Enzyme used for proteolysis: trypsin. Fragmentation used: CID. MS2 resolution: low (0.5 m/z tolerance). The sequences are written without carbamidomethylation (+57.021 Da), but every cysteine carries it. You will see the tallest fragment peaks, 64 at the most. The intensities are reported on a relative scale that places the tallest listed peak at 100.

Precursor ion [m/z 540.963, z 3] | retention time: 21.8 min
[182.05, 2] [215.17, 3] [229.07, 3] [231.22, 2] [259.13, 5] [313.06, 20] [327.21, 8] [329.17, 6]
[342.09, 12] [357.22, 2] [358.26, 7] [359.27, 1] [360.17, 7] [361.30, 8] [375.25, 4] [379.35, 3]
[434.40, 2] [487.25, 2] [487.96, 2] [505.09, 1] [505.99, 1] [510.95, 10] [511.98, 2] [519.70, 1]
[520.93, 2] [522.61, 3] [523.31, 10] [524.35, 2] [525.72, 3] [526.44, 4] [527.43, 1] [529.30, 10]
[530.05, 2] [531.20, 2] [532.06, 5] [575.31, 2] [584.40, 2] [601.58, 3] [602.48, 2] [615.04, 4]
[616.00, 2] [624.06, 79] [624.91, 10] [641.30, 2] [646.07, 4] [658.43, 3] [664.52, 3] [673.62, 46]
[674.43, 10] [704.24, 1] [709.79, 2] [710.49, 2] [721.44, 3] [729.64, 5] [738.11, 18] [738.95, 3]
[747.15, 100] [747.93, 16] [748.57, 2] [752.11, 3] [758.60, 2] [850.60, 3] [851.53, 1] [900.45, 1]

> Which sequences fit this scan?
KFVPEGIEGRTPYK
Chance of being right: 99%
Alternatives: none

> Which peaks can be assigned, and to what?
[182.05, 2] [?] [215.17, 3] [?] [229.07, 3] [?] [231.22, 2] [?] [259.13, 5] [b2-NH3] [313.06, 20] [?] [327.21, 8] [?] [329.17, 6] [?]
[342.09, 12] [?] [357.22, 2] [b3-H2O] [358.26, 7] [b3-NH3] [359.27, 1] [b3-NH3 isotope] [360.17, 7] [?] [361.30, 8] [y6++] [375.25, 4] [b3] [379.35, 3] [?]
[434.40, 2] [?] [487.25, 2] [?] [487.96, 2] [?] [505.09, 1] [?] [505.99, 1] [?] [510.95, 10] [y9++] [511.98, 2] [?] [519.70, 1] [?]
[520.93, 2] [?] [522.61, 3] [?] [523.31, 10] [?] [524.35, 2] [?] [525.72, 3] [?] [526.44, 4] [?] [527.43, 1] [?] [529.30, 10] [?]
[530.05, 2] [?] [531.20, 2] [?] [532.06, 5] [?] [575.31, 2] [y10++] [584.40, 2] [?] [601.58, 3] [?] [602.48, 2] [?] [615.04, 4] [?]
[616.00, 2] [?] [624.06, 79] [y11++] [624.91, 10] [?] [641.30, 2] [b6-NH3] [646.07, 4] [?] [658.43, 3] [b6] [664.52, 3] [?] [673.62, 46] [y12++]
[674.43, 10] [?] [704.24, 1] [?] [709.79, 2] [?] [710.49, 2] [?] [721.44, 3] [y6] [729.64, 5] [?] [738.11, 18] [b13++ or y13-H2O++] [738.95, 3] [?]
[747.15, 100] [y13++] [747.93, 16] [?] [748.57, 2] [?] [752.11, 3] [?] [758.60, 2] [?] [850.60, 3] [y7] [851.53, 1] [y7 isotope] [900.45, 1] [?]

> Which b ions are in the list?
b3 and b6.